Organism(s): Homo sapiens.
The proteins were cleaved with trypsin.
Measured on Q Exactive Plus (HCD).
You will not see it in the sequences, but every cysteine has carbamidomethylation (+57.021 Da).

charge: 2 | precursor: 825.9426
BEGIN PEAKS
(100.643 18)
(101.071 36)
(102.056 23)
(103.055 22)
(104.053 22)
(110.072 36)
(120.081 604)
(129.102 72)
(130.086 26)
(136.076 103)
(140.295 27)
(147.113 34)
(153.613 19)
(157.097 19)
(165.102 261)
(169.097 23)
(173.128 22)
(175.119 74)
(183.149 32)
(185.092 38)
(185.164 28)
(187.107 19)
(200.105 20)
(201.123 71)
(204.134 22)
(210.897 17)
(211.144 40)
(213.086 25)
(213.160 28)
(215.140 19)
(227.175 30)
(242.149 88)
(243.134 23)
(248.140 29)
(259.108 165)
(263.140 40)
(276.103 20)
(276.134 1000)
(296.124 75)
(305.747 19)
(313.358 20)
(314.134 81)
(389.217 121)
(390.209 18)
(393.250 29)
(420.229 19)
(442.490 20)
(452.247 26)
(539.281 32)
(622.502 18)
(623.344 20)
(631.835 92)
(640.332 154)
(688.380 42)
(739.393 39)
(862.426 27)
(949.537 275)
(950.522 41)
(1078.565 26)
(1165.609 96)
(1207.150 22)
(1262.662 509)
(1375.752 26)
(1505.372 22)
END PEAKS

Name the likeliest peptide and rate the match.
FQLPSEPLVTSFTGK, probability 99%

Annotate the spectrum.
- immonium Q, 101.071
- immonium E, 102.056
- immonium F, 120.081
- y1-H2O, 129.102
- y1-NH3, 130.086
- y1, 147.113
- PS-CO internal, 157.097
- VT-CO internal, 173.128
- LP-CO internal, 183.149
- PS internal, 185.092
- LV-CO internal, 185.164
- y2-NH3, 187.107
- VT internal, 201.123
- y2, 204.134
- LP internal, 211.144
- LV internal, 213.160
- QL internal, 242.149
- a2, 248.140
- b2-NH3, 259.108
- b2, 276.134
- PSE-H2O internal, 296.124
- PSE internal, 314.134
- b3, 389.217
- y4, 452.247
- y5, 539.281
- y12²⁺, 631.835
- y6, 640.332
- y13²⁺, 688.380
- y7, 739.393
- y9, 949.537
- y10, 1078.565
- y11, 1165.609
- y12, 1262.662
- y13, 1375.752

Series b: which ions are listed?
b2 and b3.

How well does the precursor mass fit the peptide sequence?
A theoretical m/z of 825.9405 puts the error at +2.5 ppm.

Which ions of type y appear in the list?
y1, y2, y4, y5, y6, y7, y9, y10, y11, y12 and y13.

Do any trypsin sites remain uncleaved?
No.